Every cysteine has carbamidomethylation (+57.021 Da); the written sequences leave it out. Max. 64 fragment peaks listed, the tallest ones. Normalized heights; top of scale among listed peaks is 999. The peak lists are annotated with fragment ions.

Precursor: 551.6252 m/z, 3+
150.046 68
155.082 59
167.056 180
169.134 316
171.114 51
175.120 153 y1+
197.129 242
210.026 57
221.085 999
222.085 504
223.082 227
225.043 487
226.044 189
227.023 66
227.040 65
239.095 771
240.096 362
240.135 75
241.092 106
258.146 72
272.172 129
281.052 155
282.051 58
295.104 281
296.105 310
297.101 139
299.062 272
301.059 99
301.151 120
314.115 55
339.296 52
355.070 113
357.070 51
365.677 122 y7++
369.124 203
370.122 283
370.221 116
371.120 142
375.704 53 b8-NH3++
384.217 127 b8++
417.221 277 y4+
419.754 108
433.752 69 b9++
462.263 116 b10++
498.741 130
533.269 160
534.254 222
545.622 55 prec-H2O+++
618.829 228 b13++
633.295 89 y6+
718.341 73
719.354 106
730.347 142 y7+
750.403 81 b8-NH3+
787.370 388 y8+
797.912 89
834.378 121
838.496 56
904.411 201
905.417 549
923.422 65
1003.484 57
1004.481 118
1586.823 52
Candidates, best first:
1. RRPAASGAVGPTDGQGR (0.90)
PTMs: none
Molecular formula: C66H113N27O23
Matched intensity: 17%
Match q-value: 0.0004
Source protein: Uncharacterized protein (CHLRE_06g270550v5, A0A2K3DNB5)
Precursor neutral mass: 1651.854 Da

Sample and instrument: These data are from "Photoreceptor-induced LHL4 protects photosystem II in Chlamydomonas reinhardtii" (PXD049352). Sample origin: Chlamydomonas reinhardtii. Digestion protease: trypsin. The data come from Orbitrap Exploris 480.